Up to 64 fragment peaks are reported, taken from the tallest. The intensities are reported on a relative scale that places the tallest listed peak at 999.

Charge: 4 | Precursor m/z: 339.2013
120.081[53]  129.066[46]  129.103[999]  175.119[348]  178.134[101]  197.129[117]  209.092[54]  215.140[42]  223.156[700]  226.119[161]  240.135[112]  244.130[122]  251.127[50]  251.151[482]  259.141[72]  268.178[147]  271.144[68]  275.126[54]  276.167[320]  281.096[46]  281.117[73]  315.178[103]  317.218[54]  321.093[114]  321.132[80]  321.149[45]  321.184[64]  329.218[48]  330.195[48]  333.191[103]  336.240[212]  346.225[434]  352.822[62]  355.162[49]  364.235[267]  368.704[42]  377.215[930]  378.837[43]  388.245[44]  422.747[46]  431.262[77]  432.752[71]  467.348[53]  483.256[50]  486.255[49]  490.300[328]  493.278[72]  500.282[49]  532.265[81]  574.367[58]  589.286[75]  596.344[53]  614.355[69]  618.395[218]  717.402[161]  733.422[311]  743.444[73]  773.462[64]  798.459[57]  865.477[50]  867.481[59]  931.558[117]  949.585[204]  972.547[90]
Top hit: HIIEKDKITTR (almost certain, 99%)
Modifications: none; Share of listed intensity explained: 57%; Backbone bonds with an ion: 9 of 10; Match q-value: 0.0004; Taxon: Homo sapiens; Measured neutral mass: 1352.776 Da; Residues the ladder does not order: H1-I2
Labelled peaks: 175.119: y1, 197.129: int IT-H2O, 215.140: int IT, 223.156: a2, 244.130: int KD, 251.151: b2, 259.141: y2-NH3, 276.167: y2, 336.240: a3, 346.225: b3-H2O, 364.235: b3, 368.704: b6(2+), 377.215: y3, 422.747: y7-NH3(2+), 431.262: y7(2+), 432.752: b7(2+), 486.255: int IEKD, 490.300: y4, 493.278: b4, 618.395: y5, 733.422: y6, 972.547: y8-H2O

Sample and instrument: The sample comes from Homo sapiens. Protease: none. MS/MS acquired on orbitrap.